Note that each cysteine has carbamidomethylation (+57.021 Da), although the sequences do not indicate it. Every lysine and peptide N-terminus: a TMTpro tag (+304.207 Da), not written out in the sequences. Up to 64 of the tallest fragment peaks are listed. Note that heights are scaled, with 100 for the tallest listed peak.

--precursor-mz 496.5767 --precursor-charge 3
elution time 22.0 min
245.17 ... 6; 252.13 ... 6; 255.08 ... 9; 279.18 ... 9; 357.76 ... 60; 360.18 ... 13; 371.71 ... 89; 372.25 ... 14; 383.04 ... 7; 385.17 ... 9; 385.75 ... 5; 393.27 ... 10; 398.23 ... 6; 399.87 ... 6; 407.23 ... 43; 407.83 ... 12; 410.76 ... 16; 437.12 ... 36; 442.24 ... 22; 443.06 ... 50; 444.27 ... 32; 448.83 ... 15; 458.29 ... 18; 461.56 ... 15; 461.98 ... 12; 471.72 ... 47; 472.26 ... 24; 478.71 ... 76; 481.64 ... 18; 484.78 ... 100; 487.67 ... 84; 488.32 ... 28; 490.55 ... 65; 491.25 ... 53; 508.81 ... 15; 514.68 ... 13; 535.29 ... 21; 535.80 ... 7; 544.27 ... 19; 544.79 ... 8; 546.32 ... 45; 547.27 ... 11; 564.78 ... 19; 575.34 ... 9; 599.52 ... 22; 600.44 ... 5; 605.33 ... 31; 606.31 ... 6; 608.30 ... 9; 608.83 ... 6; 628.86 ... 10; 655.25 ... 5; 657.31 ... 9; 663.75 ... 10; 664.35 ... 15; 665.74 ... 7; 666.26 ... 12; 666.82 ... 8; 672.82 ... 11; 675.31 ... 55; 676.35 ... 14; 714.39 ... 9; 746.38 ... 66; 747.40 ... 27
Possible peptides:
1. ADGGHAEGEQGR, firm
PTMs: only the fixed ones
Elemental formula: C53[13C]7H95N19[15N]2O23
Monoisotopic mass: 1486.7085 Da
Precursor error: -0.2 ppm
Intensity explained: 43%
Bond coverage: 8 of 11
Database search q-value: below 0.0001
Protein match: Uncharacterized protein (KY5_3742c, A0A291QAD4)
Protein positions: 189-200
Protein's organism: Streptomyces formicae
Residues whose order the peaks leave open: A1-D2, G11-R12
Annotated peaks:
245.17 y4++
360.18 y3+
371.71 b5++ or y11+++
398.23 b6-H2O++
407.23 b6++
442.24 y8++
471.72 b7++
490.55 parent-H2O+++
491.25 b2+
546.32 y5+
547.27 y5+ isotope
564.78 b9++
605.33 b4+
606.31 b4+ isotope
628.86 b10++
657.31 b11++ or y6-H2O+
675.31 y6+
676.35 y6+ isotope
714.39 a5+
746.38 y7+
747.40 y7+ isotope

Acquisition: The sample material stems from Streptomyces formicae. Experimental condition: material: whole-cell biomass; medium: SFM agar; time: 5 days growth. Digestion was done with trypsin. These are CID spectra acquired on Orbitrap Eclipse. Expect fragment mass errors of up to 0.5 m/z.